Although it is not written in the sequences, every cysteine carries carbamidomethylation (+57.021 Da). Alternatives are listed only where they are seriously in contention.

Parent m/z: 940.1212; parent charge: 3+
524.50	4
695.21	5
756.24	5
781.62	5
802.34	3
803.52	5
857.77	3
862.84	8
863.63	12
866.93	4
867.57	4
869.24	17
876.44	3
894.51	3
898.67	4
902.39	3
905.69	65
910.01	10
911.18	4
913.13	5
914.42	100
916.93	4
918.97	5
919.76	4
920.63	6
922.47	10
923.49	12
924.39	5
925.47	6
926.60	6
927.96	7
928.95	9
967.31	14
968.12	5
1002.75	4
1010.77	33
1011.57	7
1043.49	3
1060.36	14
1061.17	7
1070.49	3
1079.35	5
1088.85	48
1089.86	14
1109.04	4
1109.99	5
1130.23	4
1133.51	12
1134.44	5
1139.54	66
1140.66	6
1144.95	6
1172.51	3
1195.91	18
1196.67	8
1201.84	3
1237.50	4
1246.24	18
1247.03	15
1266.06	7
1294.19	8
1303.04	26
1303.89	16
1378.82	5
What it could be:
* TILTLTGVSSLEDVKSNQESDCM(ox)FK (99%)
Modifications: oxidation on M23 | Chemical formula: C118H196N30O45S2 | Calculated monoisotopic mass: 2817.3412 Da | Mass error: +0.2 ppm | Share of listed intensity explained: 40% | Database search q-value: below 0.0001 | Source protein: Glycerol-3-phosphate phosphatase (Pgp, Q8CHP8)
Identified fragments:
m/z 802.34: y13++
m/z 866.93: y14++
m/z 914.42: y15-H2O++ or y7-H2O+
m/z 923.49: y15++
m/z 967.31: y16++
m/z 1010.77: y17++
m/z 1060.36: y8+
m/z 1061.17: y8+ 13C
m/z 1088.85: y19++
m/z 1195.91: y21++
m/z 1246.24: y22++
m/z 1303.04: y23++

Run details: Sample species: Mus musculus. Experimental condition: strain: C57BL/6J; material: soleus muscle; treatment: hypergravity. The protein sample was treated with trypsin for digestion. MS/MS acquired on LTQ Orbitrap Elite. Fragment tolerance: 0.5 m/z.